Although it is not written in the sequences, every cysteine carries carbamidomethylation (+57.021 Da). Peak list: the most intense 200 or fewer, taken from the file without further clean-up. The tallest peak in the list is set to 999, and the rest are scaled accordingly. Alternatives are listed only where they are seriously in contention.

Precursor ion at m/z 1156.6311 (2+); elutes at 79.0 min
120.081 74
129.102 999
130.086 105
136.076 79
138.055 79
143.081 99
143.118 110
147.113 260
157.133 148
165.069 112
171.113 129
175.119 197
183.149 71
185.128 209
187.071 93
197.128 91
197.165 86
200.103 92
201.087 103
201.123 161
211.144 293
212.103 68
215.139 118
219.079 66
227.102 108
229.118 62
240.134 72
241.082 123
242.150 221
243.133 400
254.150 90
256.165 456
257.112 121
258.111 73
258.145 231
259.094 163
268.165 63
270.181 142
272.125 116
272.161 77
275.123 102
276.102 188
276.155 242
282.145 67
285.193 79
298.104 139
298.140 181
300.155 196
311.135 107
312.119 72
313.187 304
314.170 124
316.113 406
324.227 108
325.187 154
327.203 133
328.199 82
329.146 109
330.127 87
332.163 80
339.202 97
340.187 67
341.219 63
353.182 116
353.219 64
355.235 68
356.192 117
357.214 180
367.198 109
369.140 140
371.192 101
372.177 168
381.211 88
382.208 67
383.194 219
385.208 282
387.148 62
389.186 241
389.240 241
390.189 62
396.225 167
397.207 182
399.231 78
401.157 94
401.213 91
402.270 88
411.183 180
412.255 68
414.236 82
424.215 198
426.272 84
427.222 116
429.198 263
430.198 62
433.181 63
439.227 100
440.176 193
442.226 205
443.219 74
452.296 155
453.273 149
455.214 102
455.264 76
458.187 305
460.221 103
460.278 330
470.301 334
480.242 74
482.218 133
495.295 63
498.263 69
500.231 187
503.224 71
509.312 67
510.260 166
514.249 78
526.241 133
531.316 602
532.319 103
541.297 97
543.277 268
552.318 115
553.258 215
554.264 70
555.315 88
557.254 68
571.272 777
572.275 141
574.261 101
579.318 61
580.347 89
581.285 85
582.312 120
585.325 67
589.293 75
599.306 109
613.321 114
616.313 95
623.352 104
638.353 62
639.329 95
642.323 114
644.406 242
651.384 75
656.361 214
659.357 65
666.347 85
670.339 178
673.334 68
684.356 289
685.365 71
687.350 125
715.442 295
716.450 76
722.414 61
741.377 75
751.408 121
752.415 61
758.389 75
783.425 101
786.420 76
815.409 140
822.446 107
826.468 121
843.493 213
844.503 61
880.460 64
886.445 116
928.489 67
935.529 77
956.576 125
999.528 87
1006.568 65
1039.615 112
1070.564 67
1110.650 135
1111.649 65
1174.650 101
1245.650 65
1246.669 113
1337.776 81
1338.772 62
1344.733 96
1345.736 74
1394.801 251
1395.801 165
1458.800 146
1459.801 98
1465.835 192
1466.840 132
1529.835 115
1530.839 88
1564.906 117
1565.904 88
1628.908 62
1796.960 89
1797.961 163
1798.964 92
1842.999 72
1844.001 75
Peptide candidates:
1. AAIEEGIVAGGGLAM(+15.99)IQAIAALEK (98%)
Molecular formula: C101H174N26O33S | Calculated mass: 2311.2457 Da | Precursor error: +0.8 ppm | Matched intensity: 45% | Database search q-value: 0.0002 | Source protein: Chaperonin GroEL (groEL, Q73NH7) | Residues whose order the peaks leave open: G10-L13, A14-M15, A18-I19
Assigned peaks:
y1-H2O: 129.102
y1-NH3: 130.086
b2: 143.081
y1: 147.113
int GLA: 242.150
b3: 256.165
y2-H2O: 258.145
int GIV: 270.181
y2: 276.155
int EGI-H2O: 282.145
int EEG-H2O: 298.104
int EGI: 300.155
int IQA: 313.187
int AIE: 314.170
int EEG: 316.113
int AIAA: 327.203
int LAM(+15.99): 332.163
int GIVA: 341.219
a4: 357.214
b4-H2O: 367.198
int IEE: 372.177
b4: 385.208
int M(+15.99)IQ: 389.186
y3: 389.240
int M(+15.99)IQ 13C: 390.189
int IQAI: 426.272
int IEEG: 429.198
int IEEG 13C: 430.198
int AM(+15.99)IQ: 460.221
y4: 460.278
b5: 514.249
y5: 531.316
y5 13C: 532.319
a6: 543.277
b6-H2O: 553.258
b6-H2O 13C: 554.264
b6: 571.272
b6 13C: 572.275
a7: 656.361
b7-H2O: 666.347
b7: 684.356
b7 13C: 685.365
y7: 715.442
y7 13C: 716.450
b8: 783.425
y8-NH3: 826.468
y8: 843.493
y8 13C: 844.503
y9: 956.576
y10-CH4SO: 1039.615
y11-CH4SO: 1110.650
y11-CH4SO 13C: 1111.649
y11: 1174.650
y14-CH4SO: 1337.776
y14-CH4SO 13C: 1338.772
y15-CH4SO: 1394.801
y15-CH4SO 13C: 1395.801
y15: 1458.800
y15 13C: 1459.801
y16-CH4SO: 1465.835
y16-CH4SO 13C: 1466.840
y16: 1529.835
y16 13C: 1530.839
y17-CH4SO: 1564.906
y17-CH4SO 13C: 1565.904
y17: 1628.908

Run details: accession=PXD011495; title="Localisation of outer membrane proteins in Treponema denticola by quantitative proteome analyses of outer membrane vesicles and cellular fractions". Organism: Treponema denticola ATCC 35405. Sample conditions: strain: ATCC 35405. Digestion was done with trypsin. The spectra were recorded on Q Exactive.